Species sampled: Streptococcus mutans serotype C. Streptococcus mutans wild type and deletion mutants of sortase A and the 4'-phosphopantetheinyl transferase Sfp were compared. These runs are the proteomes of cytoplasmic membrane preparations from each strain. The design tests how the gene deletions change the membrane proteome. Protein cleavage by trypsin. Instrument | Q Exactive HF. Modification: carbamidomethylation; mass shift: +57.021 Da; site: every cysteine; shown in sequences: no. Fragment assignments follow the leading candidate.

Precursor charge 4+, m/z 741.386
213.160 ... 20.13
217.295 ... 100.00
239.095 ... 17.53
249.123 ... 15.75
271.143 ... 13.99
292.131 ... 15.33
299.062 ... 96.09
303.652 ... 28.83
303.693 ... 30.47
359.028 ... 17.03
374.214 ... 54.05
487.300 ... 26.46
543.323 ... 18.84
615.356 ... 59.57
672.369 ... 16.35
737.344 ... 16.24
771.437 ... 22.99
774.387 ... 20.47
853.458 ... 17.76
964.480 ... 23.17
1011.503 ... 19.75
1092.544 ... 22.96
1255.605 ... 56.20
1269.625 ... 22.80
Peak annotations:
374.214  y3 +AQR
487.300  y4 +L
615.356  y5 +Q
964.480  y8 +EGY
1092.544  y9 +Q
1255.605  y10 +Y
1011.503  y16++
543.323  b5
672.369  b6 +E
Hits: {"GLPFKEGLVFEAQYKYQEGYQLAQR": "90%"}
PTMs: none; Chemical formula: C138H204N34O39; Calculated mass: 2961.5025 Da; Cleavages seen: 9 of 24; Taxon: Streptococcus mutans; Measured neutral mass: 2961.515 Da